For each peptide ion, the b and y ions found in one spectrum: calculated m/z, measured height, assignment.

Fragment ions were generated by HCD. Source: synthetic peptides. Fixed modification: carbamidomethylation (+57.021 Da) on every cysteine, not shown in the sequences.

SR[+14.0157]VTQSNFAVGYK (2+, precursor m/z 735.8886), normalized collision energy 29
{147.11, 41} [y1]  {310.18, 32} [y2]
{367.20, 100} [y3]  {466.27, 41} [y4]
{467.74, 40} [b8^2]  {503.26, 28} [b9^2]
{537.30, 13} [y5]  {684.37, 5} [y6]
{787.41, 19} [b7]  {934.47, 23} [b8]
{1005.51, 56} [b9]  {1104.58, 64} [b10]
{1161.60, 51} [b11]  {1213.62, 6} [y11]
{1324.66, 27} [b12]

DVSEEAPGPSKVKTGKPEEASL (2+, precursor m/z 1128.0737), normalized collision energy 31
{215.10, 8} [b2]  {219.13, 2} [y2]
{302.13, 6} [b3]  {419.21, 3} [y4]
{431.18, 7} [b4]  {560.22, 19} [b5]
{631.26, 15} [b6]  {645.31, 57} [y6]
{728.31, 1} [b7]  {735.91, 3} [y14^2]
{764.42, 3} [y15^2]  {773.40, 4} [y7]
{785.33, 2} [b8]  {805.92, 7} [b16^2]
{812.95, 100} [y16^2]  {830.43, 10} [y8]
{848.47, 32} [y17^2]  {854.45, 3} [b17^2]
{912.99, 10} [y18^2]  {918.97, 11} [b18^2]
{931.47, 10} [y9]  {977.51, 6} [y19^2]
{983.49, 19} [b19^2]  {1019.01, 31} [b20^2]
{1021.03, 16} [y20^2]  {1059.57, 11} [y10]
{1062.53, 19} [b21^2]  {1070.56, 12} [y21^2]
{1158.64, 6} [y11]  {1196.58, 5} [b12]
{1286.73, 2} [y12]  {1324.67, 5} [b13]
{1470.82, 3} [y14]  {1482.74, 1} [b15]
{1527.84, 2} [y15]  {1610.84, 5} [b16]
{1624.89, 7} [y16]

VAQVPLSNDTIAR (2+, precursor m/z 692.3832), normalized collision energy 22
{171.11, 2} [b2]  {299.17, 41} [b3]
{398.24, 31} [b4]  {493.77, 11} [y9^2]
{543.30, 4} [y10^2]  {607.33, 6} [y11^2]
{642.85, 2} [y12^2]  {689.36, 1} [y6]
{776.39, 3} [y7]  {889.47, 2} [y8]
{986.53, 100} [y9]  {1085.59, 8} [y10]

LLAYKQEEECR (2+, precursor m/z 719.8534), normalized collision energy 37
{175.12, 13} [y1]  {227.18, 100} [b2]
{298.21, 41} [b3]  {335.15, 36} [y2]
{461.28, 2} [b4]  {464.19, 18} [y3]
{489.72, 24} [y7^2]  {571.25, 10} [y8^2]
{593.23, 26} [y4]  {606.77, 8} [y9^2]
{663.31, 7} [y10^2]  {717.43, 2} [b6]
{722.28, 44} [y5]  {850.34, 85} [y6]
{978.43, 62} [y7]  {1141.49, 36} [y8]
{1212.53, 50} [y9]  {1325.62, 4} [y10]

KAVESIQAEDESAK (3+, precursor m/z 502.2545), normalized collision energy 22
{147.11, 2} [y1]  {218.15, 2} [y2]
{299.21, 3} [b3]  {305.18, 5} [y3]
{314.69, 12} [b6^2]  {339.65, 3} [y6^2]
{375.17, 13} [y7^2]  {378.72, 29} [b7^2]
{414.23, 11} [b8^2]  {428.25, 6} [b4]
{434.22, 5} [y4]  {439.20, 30} [y8^2]
{478.76, 2} [b9^2]  {495.74, 2} [y9^2]
{515.28, 59} [b5]  {549.25, 25} [y5]
{628.37, 66} [b6]  {678.29, 38} [y6]
{749.33, 100} [y7]  {756.43, 20} [b7]
{827.46, 6} [b8]  {877.39, 28} [y8]

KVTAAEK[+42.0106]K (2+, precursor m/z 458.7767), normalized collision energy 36
{147.11, 34} [y1]  {228.17, 10} [b2]
{317.22, 100} [y2]  {446.26, 12} [y3]
{517.30, 24} [y4]  {588.34, 27} [y5]
{689.38, 88} [y6]  {788.45, 27} [y7]

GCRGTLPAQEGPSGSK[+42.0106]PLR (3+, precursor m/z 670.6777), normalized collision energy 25
{175.12, 6} [y1]  {371.69, 9} [b7^2]
{385.26, 24} [y3]  {407.21, 11} [b8^2]
{442.25, 100} [y8^2]  {470.76, 53} [y9^2]
{471.23, 37} [b9^2]  {535.29, 11} [y10^2]
{535.76, 38} [b10^2]  {555.36, 4} [y4]
{564.27, 46} [b11^2]  {599.31, 12} [y11^2]
{612.79, 5} [b12^2]  {645.31, 72} [b6]
{656.31, 12} [b13^2]  {683.36, 35} [y13^2]
{699.41, 25} [y6]  {786.45, 10} [y7]
{813.40, 40} [b8]  {883.50, 80} [y8]
{940.52, 61} [y9]  {1069.56, 27} [y10]
{1070.50, 42} [b10]  {1127.53, 31} [b11]

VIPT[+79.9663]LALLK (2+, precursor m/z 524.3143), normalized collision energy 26
{147.11, 3} [y1]  {213.16, 18} [b2]
{260.20, 1} [y2]  {418.24, 100} [y7^2]
{444.32, 2} [y4]  {474.78, 4} [y8^2]
{557.40, 3} [y5]  {835.47, 41} [y7]

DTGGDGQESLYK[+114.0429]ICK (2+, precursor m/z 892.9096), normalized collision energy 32
{147.11, 18} [y1]  {217.08, 21} [b2]
{307.14, 100} [y2]  {331.12, 17} [b4]
{420.23, 52} [y3]  {446.15, 16} [b5]
{503.17, 11} [b6]  {631.23, 12} [b7]
{662.37, 65} [y4]  {756.36, 9} [y12^2]
{825.43, 70} [y5]  {938.51, 31} [y6]
{1025.54, 84} [y7]  {1154.59, 58} [y8]
{1339.67, 25} [y10]

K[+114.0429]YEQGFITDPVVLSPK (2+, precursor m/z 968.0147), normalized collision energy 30
{147.11, 9} [y1]  {244.17, 69} [y2]
{331.20, 58} [y3]  {406.21, 45} [b2]
{444.28, 28} [y4]  {535.25, 64} [b3]
{543.35, 25} [y5]  {598.78, 1} [b9^2]
{642.42, 1} [y6]  {647.31, 7} [b10^2]
{663.31, 25} [b4]  {696.84, 3} [b11^2]
{720.33, 10} [b5]  {739.47, 100} [y7]
{746.38, 2} [b12^2]  {854.50, 18} [y8]
{867.40, 18} [b6]  {955.55, 44} [y9]
{980.48, 15} [b7]  {1068.63, 32} [y10]
{1081.53, 4} [b8]  {1196.56, 13} [b9]
{1215.70, 13} [y11]  {1272.72, 41} [y12]
{1392.68, 4} [b11]  {1400.78, 17} [y13]
{1491.75, 4} [b12]  {1529.82, 21} [y14]
{1604.83, 3} [b13]  {1691.86, 3} [b14]
{1692.88, 7} [y15]